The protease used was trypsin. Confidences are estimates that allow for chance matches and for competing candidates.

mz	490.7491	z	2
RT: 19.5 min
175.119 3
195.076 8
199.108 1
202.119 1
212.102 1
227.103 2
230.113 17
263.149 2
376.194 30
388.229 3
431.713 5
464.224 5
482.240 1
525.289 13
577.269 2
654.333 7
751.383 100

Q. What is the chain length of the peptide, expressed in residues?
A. The peptide is 8 residues long.

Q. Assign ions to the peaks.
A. y1 +R at 175.119 | y3 +NV at 388.229 | y4 +H at 525.289 | y4++ at 263.149 | y5 +E at 654.333 | y6 +P at 751.383 | y6++ at 376.194 | b2 +TQ at 230.113 | y7-NH3++ at 431.713 | b2-H2O at 212.102 | a2 at 202.119 | p-NH3++ at 482.240 | int. PE-CO at 199.108 | int. PE at 227.103 | int. PEHNV at 577.269

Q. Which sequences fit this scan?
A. {"TQPEHNVR": "99%"}

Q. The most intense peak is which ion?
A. The signal at m/z 751.383 is annotated y6: the last 6 residues (PEHNVR), charge 1+.